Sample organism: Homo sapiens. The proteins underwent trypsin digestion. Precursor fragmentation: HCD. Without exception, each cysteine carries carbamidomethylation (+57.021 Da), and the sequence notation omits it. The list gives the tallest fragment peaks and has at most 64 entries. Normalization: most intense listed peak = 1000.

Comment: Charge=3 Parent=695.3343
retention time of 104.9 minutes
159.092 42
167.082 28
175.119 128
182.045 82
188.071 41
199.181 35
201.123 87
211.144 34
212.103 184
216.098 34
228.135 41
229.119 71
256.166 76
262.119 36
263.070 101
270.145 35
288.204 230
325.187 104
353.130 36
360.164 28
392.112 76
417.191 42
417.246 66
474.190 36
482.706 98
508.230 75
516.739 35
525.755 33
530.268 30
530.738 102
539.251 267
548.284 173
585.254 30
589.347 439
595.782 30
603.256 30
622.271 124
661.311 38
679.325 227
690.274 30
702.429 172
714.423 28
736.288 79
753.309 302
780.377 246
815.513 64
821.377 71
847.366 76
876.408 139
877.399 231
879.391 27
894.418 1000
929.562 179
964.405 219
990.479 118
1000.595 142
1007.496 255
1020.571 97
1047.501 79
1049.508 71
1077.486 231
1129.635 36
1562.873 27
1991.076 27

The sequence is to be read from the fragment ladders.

Taking the precursor at m/z 695.3343 with its charge of 3+, we get a neutral mass of 2082.981 Da.

y ions read from the C-terminal end; the starting point is water plus a proton (19.018):
y1 175.119: +156.101 = R
y2 288.204: +113.085 = L/I
y3 417.246: +129.042 = E
y4 548.284: +131.038 = M
y5 679.325: +131.041 = M
y6 780.377: +101.052 = T
y7 894.418: +114.041 = N
y8 1007.496: +113.078 = L/I
Last y -> MH+ (whole peptide): 1076.49 = a gap (residues unknown)

b ions read from the N-terminal end; the starting point is a proton (1.007):
b 508.230: +507.223 = a gap (residues unknown)
b 622.271: +114.041 = N
b 753.309: +131.038 = M
b 964.405: +211.096 = a gap (could be N + P, in either order)
b 1077.486: +113.081 = L/I

Combined: (507.223 Da)NM(211.096 Da)LLNTMMELR. These steps give only the mass of each gap. L = Leu or Ile.

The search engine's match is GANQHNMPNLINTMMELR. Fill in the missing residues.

507.223 = GANQH (calculated 507.219)
211.096 = PN (calculated 211.096)
Peptide mass: 2082.976 Da (calculated).

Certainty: confident
What each peak is:
* 175.119 = y1
* 212.103 = int(PN)
* 216.098 = int(NT)
* 228.135 = int(NL)
* 288.204 = y2
* 325.187 = int(PNL)
* 417.246 = y3
* 474.190 = b9-NH3++
* 482.706 = b9++
* 508.230 = b5
* 530.268 = y4-H2O
* 530.738 = b10-NH3++
* 539.251 = b10++
* 548.284 = y4
* 595.782 = b11++
* 622.271 = b6
* 661.311 = y5-H2O
* 679.325 = y5
* 736.288 = b7-NH3
* 753.309 = b7
* 780.377 = y6
* 876.408 = y7-H2O
* 877.399 = y7-NH3
* 894.418 = y7
* 964.405 = b9
* 990.479 = y8-NH3
* 1007.496 = y8
* 1077.486 = b10